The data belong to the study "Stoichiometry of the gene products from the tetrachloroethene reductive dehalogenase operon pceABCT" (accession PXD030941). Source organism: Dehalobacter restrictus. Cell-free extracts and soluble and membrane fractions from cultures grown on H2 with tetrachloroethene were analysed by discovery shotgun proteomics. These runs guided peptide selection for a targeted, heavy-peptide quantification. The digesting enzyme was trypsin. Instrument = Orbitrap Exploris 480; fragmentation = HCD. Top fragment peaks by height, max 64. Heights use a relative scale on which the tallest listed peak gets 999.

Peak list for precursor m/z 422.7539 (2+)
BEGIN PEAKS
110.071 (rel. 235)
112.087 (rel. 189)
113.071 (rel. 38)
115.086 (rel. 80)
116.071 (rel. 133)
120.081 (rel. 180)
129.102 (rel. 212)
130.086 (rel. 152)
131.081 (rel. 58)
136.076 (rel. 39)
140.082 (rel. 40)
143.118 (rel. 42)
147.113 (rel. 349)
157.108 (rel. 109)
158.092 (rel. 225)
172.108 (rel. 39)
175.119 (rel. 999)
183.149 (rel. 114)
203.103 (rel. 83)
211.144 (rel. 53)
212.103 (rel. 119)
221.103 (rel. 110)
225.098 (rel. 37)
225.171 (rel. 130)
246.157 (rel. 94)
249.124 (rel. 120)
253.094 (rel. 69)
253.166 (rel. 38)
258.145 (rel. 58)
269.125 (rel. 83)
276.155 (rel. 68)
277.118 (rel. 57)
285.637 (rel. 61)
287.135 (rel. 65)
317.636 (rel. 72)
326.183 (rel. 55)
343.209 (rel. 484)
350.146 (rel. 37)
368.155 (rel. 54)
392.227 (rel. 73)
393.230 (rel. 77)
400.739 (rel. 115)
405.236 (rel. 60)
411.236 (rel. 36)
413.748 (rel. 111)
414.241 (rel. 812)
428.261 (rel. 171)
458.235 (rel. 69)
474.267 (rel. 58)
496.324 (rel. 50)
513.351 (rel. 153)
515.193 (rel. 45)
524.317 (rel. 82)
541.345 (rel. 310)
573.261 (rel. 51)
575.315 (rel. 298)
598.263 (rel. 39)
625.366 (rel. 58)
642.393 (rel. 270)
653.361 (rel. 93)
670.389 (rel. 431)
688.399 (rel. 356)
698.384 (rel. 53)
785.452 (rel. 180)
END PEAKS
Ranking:
  RLTGLER | 99%
Modifications: none; Intensity explained: 52%; Cleavages seen: 6 of 6; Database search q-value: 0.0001; Residues the ladder does not order: none
Explained peaks: 112.09 = imm. R-NH3, 157.11 = y1-H2O, 158.09 = y1-NH3, 175.12 = y1, 253.17 = b2-NH3, 287.14 = y2-NH3, 411.24 = b4-NH3, 413.75 = precursor-H2O^2+, 414.24 = precursor-NH3^2+, 428.26 = b4, 474.27 = y4, 513.35 = a5, 524.32 = b5-NH3, 541.35 = b5, 575.32 = y5, 642.39 = a6, 653.36 = b6-NH3, 670.39 = b6, 688.40 = y6
Probable co-eluting peptide: TEHM[+15.9949]FM[+15.9949]DPAR, charge 3, m/z 422.85; its peaks: 246.16 = y2, 343.21 = y3, 368.16 = b3, 458.24 = y4, 515.19 = b4